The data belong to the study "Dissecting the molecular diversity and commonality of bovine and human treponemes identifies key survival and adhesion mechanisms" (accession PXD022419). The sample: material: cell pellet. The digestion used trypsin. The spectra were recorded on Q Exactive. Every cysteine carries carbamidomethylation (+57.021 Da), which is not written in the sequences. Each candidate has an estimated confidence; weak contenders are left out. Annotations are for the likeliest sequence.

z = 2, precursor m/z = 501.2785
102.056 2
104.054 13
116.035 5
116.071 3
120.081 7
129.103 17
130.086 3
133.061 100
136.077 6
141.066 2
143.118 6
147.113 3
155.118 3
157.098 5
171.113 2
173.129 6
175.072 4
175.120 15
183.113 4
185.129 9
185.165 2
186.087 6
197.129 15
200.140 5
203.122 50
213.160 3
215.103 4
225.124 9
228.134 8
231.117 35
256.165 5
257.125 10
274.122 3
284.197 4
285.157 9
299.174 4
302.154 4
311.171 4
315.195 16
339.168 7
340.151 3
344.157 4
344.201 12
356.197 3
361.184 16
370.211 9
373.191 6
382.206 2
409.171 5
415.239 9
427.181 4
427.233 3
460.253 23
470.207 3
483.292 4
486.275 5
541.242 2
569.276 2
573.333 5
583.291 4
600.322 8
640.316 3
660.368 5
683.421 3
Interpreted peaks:
y1 +N	133.061
b2 +MV	231.117
b3 +I	344.201
b4 +A	415.239
b5 +A	486.275
b6 +N	600.322
y1-NH3	116.035
y2-NH3	215.103
b6-NH3	583.291
a2	203.122
internal GV-CO	129.103
internal LG-CO	143.118
internal GV	157.098
internal LG	171.113
internal IA	185.129
internal VI-CO	185.165
internal AN	186.087
internal NL-CO	200.140
internal VI	213.160
internal NL	228.134
internal IAA	256.165
internal AAN	257.125
internal VIA	284.197
internal NLG	285.157
internal ANL	299.174
internal ANLG	356.197
internal IAAN	370.211
immonium M	104.054
Proposed sequence: MVIAANLGVN (almost certain, 99%)
Monoisotopic mass: 1000.5376 Da
Precursor error: +4.9 ppm
Share of listed intensity explained: 63%
Backbone bonds with an ion: 6 of 9
Neutral mass: 1000.542 Da
Residues whose order the peaks leave open: M1-V2, L7-V9